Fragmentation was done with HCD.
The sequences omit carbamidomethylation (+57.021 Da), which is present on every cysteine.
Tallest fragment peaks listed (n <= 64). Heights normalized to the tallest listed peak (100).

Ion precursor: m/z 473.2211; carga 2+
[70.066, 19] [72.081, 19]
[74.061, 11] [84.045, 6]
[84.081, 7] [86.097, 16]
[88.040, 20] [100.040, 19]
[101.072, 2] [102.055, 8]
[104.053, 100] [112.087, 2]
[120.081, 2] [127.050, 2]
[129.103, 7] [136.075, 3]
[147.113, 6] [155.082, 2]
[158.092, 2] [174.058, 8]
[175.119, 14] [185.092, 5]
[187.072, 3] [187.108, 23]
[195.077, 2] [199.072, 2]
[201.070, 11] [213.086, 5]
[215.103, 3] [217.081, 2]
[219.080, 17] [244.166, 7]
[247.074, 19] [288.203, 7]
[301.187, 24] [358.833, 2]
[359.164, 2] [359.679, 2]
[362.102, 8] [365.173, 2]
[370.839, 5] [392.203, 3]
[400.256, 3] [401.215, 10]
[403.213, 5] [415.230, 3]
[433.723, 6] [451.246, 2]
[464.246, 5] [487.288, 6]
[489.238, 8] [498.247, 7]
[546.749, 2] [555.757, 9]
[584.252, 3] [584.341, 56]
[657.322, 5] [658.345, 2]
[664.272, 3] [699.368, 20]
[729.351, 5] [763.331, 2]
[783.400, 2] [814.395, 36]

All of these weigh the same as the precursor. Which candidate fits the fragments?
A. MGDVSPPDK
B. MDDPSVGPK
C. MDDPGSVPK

Pick B, MDDPSVGPK.

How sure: 99%
Fragment matches:
70.066  imm. P
72.081  imm. V
84.081  imm. K-NH3
88.040  imm. D
104.053  imm. M
129.103  y1-H2O
147.113  y1
155.082  int(GP)
185.092  int(PS)
187.108  int(SV)
213.086  int(DP)
219.080  a2
244.166  y2
247.074  b2
301.187  y3
362.102  b3
400.256  y4
487.288  y5
584.341  y6
699.368  y7
814.395  y8